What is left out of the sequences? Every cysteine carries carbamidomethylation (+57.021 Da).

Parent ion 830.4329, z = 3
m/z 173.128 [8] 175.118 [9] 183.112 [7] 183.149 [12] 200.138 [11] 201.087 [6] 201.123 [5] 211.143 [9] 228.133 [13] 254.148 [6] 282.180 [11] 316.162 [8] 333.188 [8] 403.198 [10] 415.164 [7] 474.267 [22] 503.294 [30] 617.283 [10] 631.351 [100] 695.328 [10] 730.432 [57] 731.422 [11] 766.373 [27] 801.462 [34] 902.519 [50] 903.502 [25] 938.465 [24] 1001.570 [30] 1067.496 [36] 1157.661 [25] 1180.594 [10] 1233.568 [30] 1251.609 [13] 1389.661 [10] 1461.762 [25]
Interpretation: APSFPFTPGMEAVGVVTAVGAGLTGR
Estimated confidence: fairly confident
Modifications: none
Chemical formula: C112H177N29O33S
Precursor mass error: -0.6 ppm
Share of listed intensity explained: 63%
Cleavages seen: 12 of 25
Protein match: Probable quinone oxidoreductase (LOC100793768, I1LVH0)
Neutral mass: 2488.277 Da
Order not shown by the fragments: A1-F4, P5-A12, G20-A21, G22-L23, T24-G25
Assigned peaks: y1 175.12; y3 333.19; y5 503.29; y7 631.35; y8 730.43; y9 801.46; y10 902.52; y11 1001.57; y13 1157.66; b4 403.20; b12 1233.57; b14 1389.66; y3-NH3 316.16; a3 228.13; internal-VT-CO 173.13; internal-VT-H2O 183.11; internal-EA 201.09; internal-VT 201.12; internal-PGME 415.16

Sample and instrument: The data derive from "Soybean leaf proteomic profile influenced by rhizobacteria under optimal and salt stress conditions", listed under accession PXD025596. Origin (species): Glycine max. Conditions of this sample: material: leaf; setting: growth chamber, vermiculite; time: 28 days after planting. Proteolysis: trypsin. Spectra from Q Exactive HF.